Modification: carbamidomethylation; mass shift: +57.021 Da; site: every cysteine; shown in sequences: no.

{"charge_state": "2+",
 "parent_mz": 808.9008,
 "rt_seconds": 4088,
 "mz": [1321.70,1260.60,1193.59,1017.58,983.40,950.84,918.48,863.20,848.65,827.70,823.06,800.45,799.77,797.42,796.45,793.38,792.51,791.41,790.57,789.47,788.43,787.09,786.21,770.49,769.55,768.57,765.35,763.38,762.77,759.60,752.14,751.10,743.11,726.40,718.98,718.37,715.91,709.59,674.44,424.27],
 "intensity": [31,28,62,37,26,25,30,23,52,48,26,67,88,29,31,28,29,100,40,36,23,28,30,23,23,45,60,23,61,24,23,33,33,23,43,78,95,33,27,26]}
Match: SVGLNEVEDHIKNY [99%]
Modified residues: none
Calculated mass: 1615.7842 Da
Precursor mass error: +1.8 ppm
Share of listed intensity explained: 38%
Bond coverage: 10 of 13
Precursor neutral mass: 1615.787 Da
Residues the ladder does not order: G3-L4, N5-E6, H10-I11
Interpreted peaks: y12(2+) 715.91; prec-18(2+) 799.77; b13(2+) 718.37; b11 1193.59; y13(2+) 765.35; y8 1017.58; y6 789.47; b12 1321.70; y7 918.48; y10 1260.60; y5 674.44; y3 424.27

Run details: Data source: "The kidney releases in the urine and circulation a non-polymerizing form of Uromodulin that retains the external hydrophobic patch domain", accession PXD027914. Organism of origin: Homo sapiens. The study asks whether a non-polymerizing form of uromodulin that keeps the external hydrophobic patch (THP+EHP) exists in urine and serum. Uromodulin was immunoprecipitated from human urine (after removing polymerizing THP) or from serum and digested with trypsin or chymotrypsin to map its C terminus by LC-MS/MS with different fragmentation modes. Digestion protease: chymotrypsin. Note that fragmentation was by CID. Fragment tolerance: 0.5 m/z.